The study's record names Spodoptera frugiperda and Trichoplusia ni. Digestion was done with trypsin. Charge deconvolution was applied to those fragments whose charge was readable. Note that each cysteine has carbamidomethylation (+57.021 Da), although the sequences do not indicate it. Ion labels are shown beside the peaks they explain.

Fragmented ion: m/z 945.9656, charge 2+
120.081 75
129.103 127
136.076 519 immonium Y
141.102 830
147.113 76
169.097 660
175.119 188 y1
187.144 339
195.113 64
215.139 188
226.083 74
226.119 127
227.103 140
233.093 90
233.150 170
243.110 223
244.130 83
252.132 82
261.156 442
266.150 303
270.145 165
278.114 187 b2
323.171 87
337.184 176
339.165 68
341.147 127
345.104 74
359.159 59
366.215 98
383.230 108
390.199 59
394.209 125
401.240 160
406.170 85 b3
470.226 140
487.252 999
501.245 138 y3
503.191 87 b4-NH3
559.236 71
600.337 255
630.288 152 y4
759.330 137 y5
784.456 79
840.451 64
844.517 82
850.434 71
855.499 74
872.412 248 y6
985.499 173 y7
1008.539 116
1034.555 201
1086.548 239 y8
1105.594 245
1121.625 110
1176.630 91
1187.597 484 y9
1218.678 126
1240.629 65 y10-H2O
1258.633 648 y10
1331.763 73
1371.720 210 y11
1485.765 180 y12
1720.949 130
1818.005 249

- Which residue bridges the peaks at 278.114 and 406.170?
  The residue mass of glutamine (Q) is 128.059, which matches the gap of 128.056.

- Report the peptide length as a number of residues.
  A total of 15 residues.

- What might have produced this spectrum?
  YNQNLATTIIEEYYR
How sure: high, 99%

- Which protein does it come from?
  DNA replication licensing factor MCM6 (LOC118270792, A0A2H1VSP1, Spodoptera frugiperda), residues 65 to 79; number of other genes with the same peptide: 1.

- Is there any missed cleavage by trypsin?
  No site was missed.